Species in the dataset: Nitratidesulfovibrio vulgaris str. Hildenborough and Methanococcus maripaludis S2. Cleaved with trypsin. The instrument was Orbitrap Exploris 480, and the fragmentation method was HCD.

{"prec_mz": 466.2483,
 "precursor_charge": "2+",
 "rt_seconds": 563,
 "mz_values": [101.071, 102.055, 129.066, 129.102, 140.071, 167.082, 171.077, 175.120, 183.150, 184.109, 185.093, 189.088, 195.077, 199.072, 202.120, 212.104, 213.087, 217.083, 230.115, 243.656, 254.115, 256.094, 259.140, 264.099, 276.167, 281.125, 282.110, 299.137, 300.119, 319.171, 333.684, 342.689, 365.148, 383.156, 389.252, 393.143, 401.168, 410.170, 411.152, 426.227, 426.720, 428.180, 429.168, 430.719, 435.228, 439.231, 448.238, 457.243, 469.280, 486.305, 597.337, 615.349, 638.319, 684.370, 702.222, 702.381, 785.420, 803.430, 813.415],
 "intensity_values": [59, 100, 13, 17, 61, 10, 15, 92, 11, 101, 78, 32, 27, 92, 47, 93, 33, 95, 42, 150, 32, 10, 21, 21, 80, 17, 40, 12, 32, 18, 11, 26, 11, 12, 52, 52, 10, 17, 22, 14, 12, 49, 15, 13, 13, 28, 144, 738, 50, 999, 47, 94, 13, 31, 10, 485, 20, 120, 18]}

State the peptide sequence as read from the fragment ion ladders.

The uncharged mass of the precursor at m/z 466.2483 (2+) is 930.482 Da.

The y ladder begins at 19.018 (water plus a proton) and is read from the C-terminus:
y1 175.120: +156.102 = R
y2 276.167: +101.047 = T
y3 389.252: +113.085 = L/I
y4 486.305: +97.053 = P
y5 615.349: +129.044 = E
y6 702.381: +87.032 = S
y7 803.430: +101.049 = T
End of the y ladder to MH+: 128.06 = Q

The matching peptide is QTSEPLTR; 930.477 Da is its calculated mass. The mass differences alone cannot distinguish L from I.

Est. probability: 99%
Fragment annotation: 175.12 -> y(1) | 276.17 -> y(2) | 389.25 -> y(3) | 486.31 -> y(4) | 243.66 -> y(4)^2 | 615.35 -> y(5) | 702.38 -> y(6) | 803.43 -> y(7) | 230.12 -> b(2) | 259.14 -> y(2)-NH3 | 469.28 -> y(4)-NH3 | 597.34 -> y(5)-H2O | 684.37 -> y(6)-H2O | 342.69 -> y(6)-H2O^2 | 785.42 -> y(7)-H2O | 212.10 -> b(2)-H2O | 213.09 -> b(2)-NH3 | 299.14 -> b(3)-H2O | 300.12 -> b(3)-NH3 | 428.18 -> b(4)-H2O | 429.17 -> b(4)-NH3 | 638.32 -> b(6)-H2O | 101.07 -> a(1) | 202.12 -> a(2) | 457.24 -> precursor-H2O^2 | 171.08 -> TS-H2O internal | 189.09 -> TS internal | 199.07 -> SE-H2O internal | 217.08 -> SE internal | 102.06 -> imm E